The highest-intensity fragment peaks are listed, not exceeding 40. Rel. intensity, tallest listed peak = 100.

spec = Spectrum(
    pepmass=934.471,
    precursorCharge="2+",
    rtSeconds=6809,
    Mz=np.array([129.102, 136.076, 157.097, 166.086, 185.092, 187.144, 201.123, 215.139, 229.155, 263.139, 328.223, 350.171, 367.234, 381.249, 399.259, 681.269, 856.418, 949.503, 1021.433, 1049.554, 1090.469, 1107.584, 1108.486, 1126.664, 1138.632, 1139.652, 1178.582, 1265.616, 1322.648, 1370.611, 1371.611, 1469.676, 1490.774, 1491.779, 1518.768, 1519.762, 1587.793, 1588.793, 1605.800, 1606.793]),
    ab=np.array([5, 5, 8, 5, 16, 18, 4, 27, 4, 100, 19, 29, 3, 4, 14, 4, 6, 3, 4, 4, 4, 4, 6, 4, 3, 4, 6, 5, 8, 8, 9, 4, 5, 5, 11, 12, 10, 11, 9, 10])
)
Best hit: TLLAVGGWNHESGPVSPF (prob. 0.99)
Chemical formula: C86H126N22O25 | Matched intensity: 85% | Cleavages seen: 10 of 17 | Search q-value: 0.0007 | Precursor neutral mass: 1866.927 Da | Termini: one end was not made by the enzyme | Order not fixed by the main ion series: T1-L2, G6-H10, E11-S12, P14-V15
Fragment assignments:
166.086 → y(1)
263.139 → y(2)
350.171 → y(3)
1370.611 → y(13)
1469.676 → y(14)
215.139 → b(2)
328.223 → b(3)
399.259 → b(4)
1049.554 → b(10)
1265.616 → b(12)
1322.648 → b(13)
1518.768 → b(15)
1605.800 → b(16)
381.249 → b(4)-H2O
1587.793 → b(16)-H2O
187.144 → a(2)
1490.774 → a(15)
129.102 → int(VG-CO)
157.097 → int(VG)
185.092 → int(SP)
1371.611 → y(13) M+1
1491.779 → a(15) M+1
1519.762 → b(15) M+1
1588.793 → b(16)-H2O M+1
1606.793 → b(16) M+1

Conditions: Sample origin: Nematostella vectensis. Cleavage enzyme: trypsin. Acquisition: HCD on Q Exactive.